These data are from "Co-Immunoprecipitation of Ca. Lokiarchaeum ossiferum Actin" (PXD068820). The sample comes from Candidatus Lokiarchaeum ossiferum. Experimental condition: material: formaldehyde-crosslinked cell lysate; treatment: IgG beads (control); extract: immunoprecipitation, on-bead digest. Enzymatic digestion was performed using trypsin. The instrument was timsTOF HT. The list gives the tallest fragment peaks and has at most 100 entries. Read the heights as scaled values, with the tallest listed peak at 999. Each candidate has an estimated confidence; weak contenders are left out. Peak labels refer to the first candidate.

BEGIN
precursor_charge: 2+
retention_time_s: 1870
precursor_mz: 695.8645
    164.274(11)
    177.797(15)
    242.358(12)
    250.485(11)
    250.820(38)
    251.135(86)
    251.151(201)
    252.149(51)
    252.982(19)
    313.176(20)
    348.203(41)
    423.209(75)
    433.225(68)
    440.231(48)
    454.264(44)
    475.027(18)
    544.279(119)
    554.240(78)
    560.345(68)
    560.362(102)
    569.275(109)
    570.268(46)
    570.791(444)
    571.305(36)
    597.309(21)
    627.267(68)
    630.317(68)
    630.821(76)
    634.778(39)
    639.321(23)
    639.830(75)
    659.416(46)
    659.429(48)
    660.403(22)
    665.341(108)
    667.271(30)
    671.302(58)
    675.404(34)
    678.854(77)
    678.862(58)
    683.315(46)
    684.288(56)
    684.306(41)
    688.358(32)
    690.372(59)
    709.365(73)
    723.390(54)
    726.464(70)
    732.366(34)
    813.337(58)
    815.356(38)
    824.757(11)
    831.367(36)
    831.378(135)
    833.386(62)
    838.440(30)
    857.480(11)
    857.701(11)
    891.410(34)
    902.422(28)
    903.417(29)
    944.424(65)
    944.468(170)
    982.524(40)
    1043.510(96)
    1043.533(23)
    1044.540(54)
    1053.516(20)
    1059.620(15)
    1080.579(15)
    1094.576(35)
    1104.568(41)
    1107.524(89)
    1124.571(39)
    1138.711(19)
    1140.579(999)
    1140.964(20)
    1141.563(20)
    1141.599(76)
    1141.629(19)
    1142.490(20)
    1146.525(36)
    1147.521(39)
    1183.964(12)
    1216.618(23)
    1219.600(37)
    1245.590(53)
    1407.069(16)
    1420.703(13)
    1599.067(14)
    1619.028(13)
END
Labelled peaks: 440.231 is y4; 569.275 is y5; 684.306 is y6; 831.378 is y7; 944.468 is y8; 1043.533 is y9; 1140.579 is y10; 570.791 is y10(2+); 639.321 is y11(2+); 251.151 is b2; 348.203 is b3; 560.362 is b5; 1216.618 is b11; 423.209 is y4-NH3; 667.271 is y6-NH3; 630.317 is y11-H2O(2+); 630.821 is y11-NH3(2+)
Peptide candidates:
1. IHPVIFDEAGHR: 0.99
PTMs: none
Chemical formula: C63H95N19O17
Intensity explained: 46%
Bonds covered: 9 of 11
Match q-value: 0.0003
From protein: 1-deoxy-D-xylulose-5-phosphate synthase (NEF87_004248, A0ABY6HWR4)
Species: Candidatus Lokiarchaeum